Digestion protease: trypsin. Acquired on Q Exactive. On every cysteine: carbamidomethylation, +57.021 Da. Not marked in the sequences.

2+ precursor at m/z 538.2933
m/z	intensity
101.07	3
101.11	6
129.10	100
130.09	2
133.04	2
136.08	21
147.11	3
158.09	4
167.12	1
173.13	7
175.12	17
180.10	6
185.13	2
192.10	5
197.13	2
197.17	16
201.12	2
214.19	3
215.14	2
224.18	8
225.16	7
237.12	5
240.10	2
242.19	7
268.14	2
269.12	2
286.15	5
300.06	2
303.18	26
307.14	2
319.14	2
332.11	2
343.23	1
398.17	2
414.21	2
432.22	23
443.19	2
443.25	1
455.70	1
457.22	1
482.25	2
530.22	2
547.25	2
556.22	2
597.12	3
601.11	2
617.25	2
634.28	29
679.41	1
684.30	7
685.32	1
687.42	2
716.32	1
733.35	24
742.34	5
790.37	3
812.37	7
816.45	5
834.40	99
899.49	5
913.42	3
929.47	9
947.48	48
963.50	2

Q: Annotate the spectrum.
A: 175.12: y1 | 303.18: y2 | 432.22: y3 | 547.25: y4 | 634.28: y5 | 733.35: y6 | 834.40: y7 | 947.48: y8 | 242.19: b2 | 343.23: b3 | 158.09: y1-NH3 | 286.15: y2-NH3 | 414.21: y3-H2O | 530.22: y4-NH3 | 617.25: y5-NH3 | 716.32: y6-NH3 | 929.47: y8-H2O | 224.18: b2-H2O | 225.16: b2-NH3 | 101.11: a1 | 214.19: a2 | 173.13: int(TV-CO) | 197.13: int(LT-H2O) | 201.12: int(TV) | 215.14: int(LT) | 332.11: int(SDE) | 101.07: immonium Q

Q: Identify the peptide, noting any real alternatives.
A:
1. KLTVSDEQR (firm)

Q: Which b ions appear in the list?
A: b2 and b3.

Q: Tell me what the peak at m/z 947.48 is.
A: m/z 947.48 is y8: the last 8 residues (LTVSDEQR), charge 1+.

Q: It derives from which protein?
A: Alpha-mannosidase (FUT82_03790, A0AAE6ISU0, Treponema phagedenis), residues 16 to 24; the same sequence is also encoded elsewhere (other genes: 1).